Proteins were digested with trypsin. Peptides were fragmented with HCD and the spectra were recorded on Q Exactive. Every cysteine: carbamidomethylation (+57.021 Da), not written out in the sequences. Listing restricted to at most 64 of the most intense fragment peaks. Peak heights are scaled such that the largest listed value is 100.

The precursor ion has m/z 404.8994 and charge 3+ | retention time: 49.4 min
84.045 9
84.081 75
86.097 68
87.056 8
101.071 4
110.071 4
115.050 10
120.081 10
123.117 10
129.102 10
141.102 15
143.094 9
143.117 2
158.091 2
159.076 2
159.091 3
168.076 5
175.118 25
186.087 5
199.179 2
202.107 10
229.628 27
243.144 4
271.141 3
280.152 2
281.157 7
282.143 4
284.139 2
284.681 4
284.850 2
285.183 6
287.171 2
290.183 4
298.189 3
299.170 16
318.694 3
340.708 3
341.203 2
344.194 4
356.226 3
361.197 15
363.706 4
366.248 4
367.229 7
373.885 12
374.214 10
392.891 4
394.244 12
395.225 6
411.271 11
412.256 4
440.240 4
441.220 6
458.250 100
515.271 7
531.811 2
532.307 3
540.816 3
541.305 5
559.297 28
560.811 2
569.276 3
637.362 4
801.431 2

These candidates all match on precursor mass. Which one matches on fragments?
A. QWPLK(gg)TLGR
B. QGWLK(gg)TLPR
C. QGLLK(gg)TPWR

Candidate C. Number of matched b and y ions: 1 for A, 2 for B and 10 for C.

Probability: 0.99
Interpreted peaks: 84.045: Imm-Q-NH3; 86.097: Imm-L/I; 101.071: a(1); 158.091: a(2); 159.091: Imm-W; 168.076: b(2)-H2O; 175.118: y(1); 186.087: b(2); 229.628: y(3)^2; 280.152: y(4)^2; 281.157: b(3)-H2O; 282.143: b(3)-NH3; 284.139: internal PW; 299.170: b(3); 318.694: b(5)-H2O^2; 344.194: internal K(gg)T; 356.226: internal LK(gg); 361.197: y(2); 394.244: b(4)-H2O; 395.225: b(4)-NH3; 412.256: b(4); 440.240: y(3)-H2O; 441.220: y(3)-NH3; 458.250: y(3); 559.297: y(4); 637.362: b(5)-NH3; 801.431: y(5)